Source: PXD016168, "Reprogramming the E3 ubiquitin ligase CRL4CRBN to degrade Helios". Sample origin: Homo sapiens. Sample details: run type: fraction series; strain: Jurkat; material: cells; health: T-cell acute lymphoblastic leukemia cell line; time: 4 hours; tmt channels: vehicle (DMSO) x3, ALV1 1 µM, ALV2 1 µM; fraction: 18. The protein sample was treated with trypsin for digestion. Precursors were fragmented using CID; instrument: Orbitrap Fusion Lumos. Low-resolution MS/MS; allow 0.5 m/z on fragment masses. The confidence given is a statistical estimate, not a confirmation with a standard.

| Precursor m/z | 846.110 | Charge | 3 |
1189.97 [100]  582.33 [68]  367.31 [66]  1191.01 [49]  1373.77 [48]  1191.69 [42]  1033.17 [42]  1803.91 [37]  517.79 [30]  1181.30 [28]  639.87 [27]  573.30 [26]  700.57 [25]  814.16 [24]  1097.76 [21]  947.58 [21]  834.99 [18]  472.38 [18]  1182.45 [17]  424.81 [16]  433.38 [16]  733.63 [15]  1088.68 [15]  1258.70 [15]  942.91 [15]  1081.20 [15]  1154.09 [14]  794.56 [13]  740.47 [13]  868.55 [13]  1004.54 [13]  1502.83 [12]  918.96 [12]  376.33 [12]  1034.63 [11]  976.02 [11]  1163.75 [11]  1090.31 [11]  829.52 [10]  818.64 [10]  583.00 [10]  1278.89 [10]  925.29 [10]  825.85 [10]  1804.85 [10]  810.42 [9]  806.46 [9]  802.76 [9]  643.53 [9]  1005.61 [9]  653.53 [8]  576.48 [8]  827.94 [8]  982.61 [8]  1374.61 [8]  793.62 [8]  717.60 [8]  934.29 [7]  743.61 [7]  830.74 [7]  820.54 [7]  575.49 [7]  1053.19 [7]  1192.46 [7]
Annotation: 582.33 [y6 2+] | 367.31 [y2 2+] | 1373.77 [b13] | 1033.17 [y17 2+] | 1803.91 [b17] | 639.87 [y7 2+] | 700.57 [b6] | 1097.76 [y18 2+] | 947.58 [y14 2+] | 834.99 [y11 2+] | 472.38 [b2] | 424.81 [y3 2+] | 733.63 [y2] | 1088.68 [y18-H2O 2+] | 1258.70 [b12] | 1081.20 [b18 2+] | 868.55 [b8] | 1004.54 [y16 2+] | 1502.83 [b14] | 918.96 [y13 2+] | 376.33 [y1] | 1034.63 [y5] | 976.02 [y15 2+] | 1163.75 [y6] | 1278.89 [y7] | 1804.85 [b17 isotope] | 806.46 [y10 2+] | 643.53 [b5] | 982.61 [b10] | 1374.61 [b13 isotope]
Peptide matches: {"[TMT6plex]-LEGGGGPAGGFEDEGEDK[TMT6plex]K[TMT6plex]": "99%"}
Chemical formula: C101[13C]12H177N24[15N]3O38 | Calculated mass: 2535.3061 Da | Backbone bonds with an ion: 15 of 18 | Observed mass: 2535.308 Da | Order not shown by the fragments: P7-A8, F11-E12, G15-E16